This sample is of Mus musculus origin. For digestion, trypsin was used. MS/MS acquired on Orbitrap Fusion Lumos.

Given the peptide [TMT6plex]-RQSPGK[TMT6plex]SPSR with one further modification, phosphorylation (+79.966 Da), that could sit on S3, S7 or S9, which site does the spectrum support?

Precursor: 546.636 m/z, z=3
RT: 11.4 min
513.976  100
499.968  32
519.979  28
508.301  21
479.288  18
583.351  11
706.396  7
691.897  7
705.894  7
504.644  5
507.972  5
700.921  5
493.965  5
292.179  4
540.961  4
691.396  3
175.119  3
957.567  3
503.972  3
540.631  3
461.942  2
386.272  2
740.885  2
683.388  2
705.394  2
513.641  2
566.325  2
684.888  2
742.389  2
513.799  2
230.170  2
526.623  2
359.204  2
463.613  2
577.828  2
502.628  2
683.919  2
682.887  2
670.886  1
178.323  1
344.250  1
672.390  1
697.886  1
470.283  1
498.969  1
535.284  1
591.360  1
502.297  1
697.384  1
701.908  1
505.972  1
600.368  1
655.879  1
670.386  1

Modified at S3: [TMT6plex]-RQS[Phospho]PGK[TMT6plex]SPSR. y7++ at 479.288 and y7 at 957.567 will fit S3 but will not fit S7. The modification must be on S3, not on S9, to fit y3 at 359.204, y7++ at 479.288 and y7 at 957.567.

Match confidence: 99%
Identified fragments:
513.976,precursor-H3PO4+++
479.288,y7++
583.351,b3-H3PO4
292.179,b3-H3PO4++
540.961,precursor-NH3+++
175.119,y1
957.567,y7
540.631,precursor-H2O+++
386.272,b1
513.799,y8-H3PO4++
230.170,tag ion
359.204,y3
577.828,y9-H3PO4++
470.283,y7-H2O++
591.360,b7-H3PO4++